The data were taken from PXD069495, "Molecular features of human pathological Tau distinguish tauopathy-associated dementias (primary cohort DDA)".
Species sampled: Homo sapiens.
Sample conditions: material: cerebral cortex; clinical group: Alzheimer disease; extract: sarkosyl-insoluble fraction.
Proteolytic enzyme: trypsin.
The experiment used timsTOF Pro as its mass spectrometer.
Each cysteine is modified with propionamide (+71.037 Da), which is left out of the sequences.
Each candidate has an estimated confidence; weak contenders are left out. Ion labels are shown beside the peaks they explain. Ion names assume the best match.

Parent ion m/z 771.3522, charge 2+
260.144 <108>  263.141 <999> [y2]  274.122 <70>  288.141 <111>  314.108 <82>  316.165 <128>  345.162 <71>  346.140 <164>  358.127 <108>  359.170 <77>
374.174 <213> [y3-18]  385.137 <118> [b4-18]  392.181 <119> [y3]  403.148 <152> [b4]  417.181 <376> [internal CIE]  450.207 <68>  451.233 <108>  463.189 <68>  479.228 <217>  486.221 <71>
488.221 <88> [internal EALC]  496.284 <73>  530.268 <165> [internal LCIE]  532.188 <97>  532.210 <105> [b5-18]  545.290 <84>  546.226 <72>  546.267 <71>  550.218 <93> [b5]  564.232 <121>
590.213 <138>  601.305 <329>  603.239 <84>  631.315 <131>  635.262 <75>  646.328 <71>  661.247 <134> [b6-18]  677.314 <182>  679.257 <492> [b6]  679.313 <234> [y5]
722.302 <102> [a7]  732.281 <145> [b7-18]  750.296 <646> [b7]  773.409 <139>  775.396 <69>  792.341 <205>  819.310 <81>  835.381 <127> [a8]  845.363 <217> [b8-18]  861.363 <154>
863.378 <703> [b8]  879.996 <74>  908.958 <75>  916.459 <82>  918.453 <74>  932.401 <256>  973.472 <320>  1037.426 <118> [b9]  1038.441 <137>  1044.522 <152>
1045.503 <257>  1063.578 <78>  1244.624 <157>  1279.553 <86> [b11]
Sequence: ADDTFEALCIEPF
Confidence in the match: confident
Runners-up: n/a
Chemical formula: C69H100N14O24S
Mass error: +9.3 ppm
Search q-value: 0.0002
Source protein: Elongin-B (ELOB, Q15370)
Precursor neutral mass: 1540.690 Da
Cleavage: one end was not made by the enzyme